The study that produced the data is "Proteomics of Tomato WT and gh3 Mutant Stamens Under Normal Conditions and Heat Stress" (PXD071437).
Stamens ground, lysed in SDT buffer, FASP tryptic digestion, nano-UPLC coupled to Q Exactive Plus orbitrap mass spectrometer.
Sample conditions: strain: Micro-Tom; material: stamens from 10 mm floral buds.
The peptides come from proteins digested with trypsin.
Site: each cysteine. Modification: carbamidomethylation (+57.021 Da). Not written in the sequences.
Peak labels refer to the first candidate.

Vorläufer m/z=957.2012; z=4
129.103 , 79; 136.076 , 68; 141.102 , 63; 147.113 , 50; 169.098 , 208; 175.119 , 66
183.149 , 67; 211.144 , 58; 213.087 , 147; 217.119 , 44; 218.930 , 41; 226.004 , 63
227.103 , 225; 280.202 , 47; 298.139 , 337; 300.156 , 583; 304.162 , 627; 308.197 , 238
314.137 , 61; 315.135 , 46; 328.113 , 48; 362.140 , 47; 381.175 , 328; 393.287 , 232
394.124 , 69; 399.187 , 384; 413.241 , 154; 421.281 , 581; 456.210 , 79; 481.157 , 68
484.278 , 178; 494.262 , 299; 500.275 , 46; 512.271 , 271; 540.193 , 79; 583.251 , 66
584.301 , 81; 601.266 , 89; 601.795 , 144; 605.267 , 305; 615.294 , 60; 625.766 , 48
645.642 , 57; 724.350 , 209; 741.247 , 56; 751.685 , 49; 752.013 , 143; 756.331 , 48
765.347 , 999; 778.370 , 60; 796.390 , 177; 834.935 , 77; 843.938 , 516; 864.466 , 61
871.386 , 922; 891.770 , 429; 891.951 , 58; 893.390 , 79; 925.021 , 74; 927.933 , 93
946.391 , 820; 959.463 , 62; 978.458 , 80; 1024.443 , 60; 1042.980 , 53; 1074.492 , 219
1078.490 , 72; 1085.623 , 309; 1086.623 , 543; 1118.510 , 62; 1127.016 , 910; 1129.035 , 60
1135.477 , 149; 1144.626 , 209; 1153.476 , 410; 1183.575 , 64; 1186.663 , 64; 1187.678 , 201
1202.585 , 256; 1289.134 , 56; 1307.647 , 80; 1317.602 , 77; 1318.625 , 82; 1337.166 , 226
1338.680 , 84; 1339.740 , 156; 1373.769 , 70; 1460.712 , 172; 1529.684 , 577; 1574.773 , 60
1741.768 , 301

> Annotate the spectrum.
175.119 y1, 304.162 y2, 605.267 y4, 946.391 y7, 1074.492 y8, 1202.585 y9, 601.795 y9++, 1317.602 y10, 1529.684 y12, 765.347 y12++, 1741.768 y14, 871.386 y14++, 927.933 y15++, 978.458 y16++, 1042.980 y17++, 1078.490 y18++, 1127.016 y19++, 751.685 y19+++, 1183.575 y20++, 1337.166 y23++, 891.770 y23+++, 300.156 b3, 413.241 b4, 500.275 b5, 615.294 b6, 778.370 b7, 893.390 b8, 1024.443 b9, 1153.476 b10, 756.331 y12-H2O++, 1118.510 y19-NH3++, 1135.477 b10-H2O, 141.102 int PA-CO, 169.098 int PA, 183.149 int PL-CO, 211.144 int PL, 213.087 int PD, 227.103 int EP, 298.139 int PAE, 308.197 int PPL, 328.113 int DPD, 394.124 int DYD, 399.187 int PAET, 421.281 int PPLI, 456.210 int PDDK, 481.157 int SDYD, 512.271 int PAETI, 540.193 int PDPDD, 584.301 int PDDKK, 136.076 imm(Y)

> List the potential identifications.
ADLLSDYDMEPPLIPAETIPDPDDKKPEDWDER
Confidence: 0.99

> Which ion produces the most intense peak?
The signal at m/z 765.347 corresponds to y12++, namely the last 12 residues (PDDKKPEDWDER), charge 2+.

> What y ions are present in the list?
y1, y2, y4, y7, y8, y9, y10, y12, y14, y15, y16, y17, y18, y19, y20 and y23.